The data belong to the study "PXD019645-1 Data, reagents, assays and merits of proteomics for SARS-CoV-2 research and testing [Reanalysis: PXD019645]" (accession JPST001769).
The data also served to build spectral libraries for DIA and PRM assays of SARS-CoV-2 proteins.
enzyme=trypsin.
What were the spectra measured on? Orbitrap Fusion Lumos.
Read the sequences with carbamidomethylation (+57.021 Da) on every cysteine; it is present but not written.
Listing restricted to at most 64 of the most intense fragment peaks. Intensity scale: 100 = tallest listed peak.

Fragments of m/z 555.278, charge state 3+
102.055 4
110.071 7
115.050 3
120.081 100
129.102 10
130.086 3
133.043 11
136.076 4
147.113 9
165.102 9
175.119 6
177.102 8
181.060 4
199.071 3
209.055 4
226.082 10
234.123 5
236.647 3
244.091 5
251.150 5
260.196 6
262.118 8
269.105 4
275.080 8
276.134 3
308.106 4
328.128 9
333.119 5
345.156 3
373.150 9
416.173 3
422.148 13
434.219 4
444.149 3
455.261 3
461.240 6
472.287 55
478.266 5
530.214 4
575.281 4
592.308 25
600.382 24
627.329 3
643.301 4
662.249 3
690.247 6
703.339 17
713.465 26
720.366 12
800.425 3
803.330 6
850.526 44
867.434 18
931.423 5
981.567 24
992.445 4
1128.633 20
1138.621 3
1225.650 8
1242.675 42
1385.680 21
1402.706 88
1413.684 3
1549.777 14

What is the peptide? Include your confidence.
GGFCNFMHLKPISR
Confidence: 0.99

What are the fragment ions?
y1 +R 175.119
y4 +PIS 472.287
y4++ 236.647
y5 +K 600.382
y6 +L 713.465
y7 +H 850.526
y8 +M 981.567
y9 +F 1128.633
y10 +N 1242.675
y11 +C 1402.706
y12 +F 1549.777
b2 +GG 115.050
b3 +F 262.118
b4 +C 422.148
y4-NH3 455.261
y10-NH3 1225.650
y11-NH3 1385.680
a3 234.123
internal HL 251.150
internal MH 269.105
internal CN 275.080
internal FC 308.106
internal FMH 416.173
internal NFMH 530.214
imm. H 110.071
imm. F 120.081
imm. C(cam) 133.043

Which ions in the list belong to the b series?
b2, b3 and b4.

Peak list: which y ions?
y1, y4, y5, y6, y7, y8, y9, y10, y11 and y12.

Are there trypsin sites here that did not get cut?
None were missed.

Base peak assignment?
m/z: 120.081 | Ion: imm. F | Description: the immonium ion of phenylalanine